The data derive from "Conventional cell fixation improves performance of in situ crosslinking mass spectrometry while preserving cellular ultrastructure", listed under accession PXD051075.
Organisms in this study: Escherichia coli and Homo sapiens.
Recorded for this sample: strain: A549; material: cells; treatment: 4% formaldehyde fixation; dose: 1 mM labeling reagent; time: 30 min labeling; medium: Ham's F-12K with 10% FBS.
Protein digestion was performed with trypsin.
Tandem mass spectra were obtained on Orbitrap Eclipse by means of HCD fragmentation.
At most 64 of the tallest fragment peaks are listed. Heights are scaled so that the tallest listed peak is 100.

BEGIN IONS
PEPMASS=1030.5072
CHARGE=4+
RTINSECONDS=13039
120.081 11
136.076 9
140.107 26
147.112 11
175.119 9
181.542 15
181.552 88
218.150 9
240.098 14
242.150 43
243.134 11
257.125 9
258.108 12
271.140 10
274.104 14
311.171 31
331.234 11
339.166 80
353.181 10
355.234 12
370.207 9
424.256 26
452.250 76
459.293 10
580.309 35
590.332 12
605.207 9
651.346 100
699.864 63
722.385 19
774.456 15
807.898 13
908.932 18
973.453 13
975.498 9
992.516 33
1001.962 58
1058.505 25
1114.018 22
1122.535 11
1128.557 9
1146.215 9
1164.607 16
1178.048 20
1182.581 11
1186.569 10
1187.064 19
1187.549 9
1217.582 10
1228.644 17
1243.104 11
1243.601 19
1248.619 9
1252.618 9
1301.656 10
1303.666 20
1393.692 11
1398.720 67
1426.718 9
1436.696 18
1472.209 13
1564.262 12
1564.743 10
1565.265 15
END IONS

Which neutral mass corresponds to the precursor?
Take the m/z, subtract 1.00728, multiply what remains by 4, and you get 4118.000 Da.

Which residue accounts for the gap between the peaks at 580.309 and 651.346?
It works out to 71.037, which fits alanine (A) (residue mass 71.037).

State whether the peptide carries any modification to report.
Yes, it bears cyclisation to pyroglutamate on the N-terminus.

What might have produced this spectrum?
[Gln->pyro-Glu]-QNLLQAAGNVGQASGELLQQIGESDTDPHFQDALMQLAK (firm, 99%)

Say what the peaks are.
651.35 [b6+] | 339.17 [b3+] | 452.25 [b4+] | 1398.72 [y12+] | 699.86 [y12++] | 1001.96 [y18++] | 242.15 [int. LQ] | 580.31 [b5+] | 992.52 [b10+] | 311.17 [a3+] | 424.26 [a4+] | 1058.51 [y19++] | 1114.02 [y20-NH3++] | 1178.05 [y21-NH3++] | 1187.06 [y21++ isotope] | 1243.60 [y22++ isotope] | 722.39 [b7+] | 908.93 [y16++] | 1164.61 [y10+] | 774.46 [y7+] | 274.10 [int. SGE] | 807.90 [y14++] | 973.45 [y17++] | 355.23 [int. LLQ] | 1564.26 [y29++] | 590.33 [y5+] | 1122.54 [y20++] | 120.08 [immonium F] | 1243.10 [y22++] | 331.23 [y3+] | 147.11 [y1+] | 243.13 [int. EL] | 1301.66 [y11+] | 1186.57 [y21++] | 271.14 [int. QAA] | 459.29 [y4+] | 218.15 [y2+] | 975.50 [b10-NH3+] | 257.13 [int. QQ] | 370.21 [int. LQQ]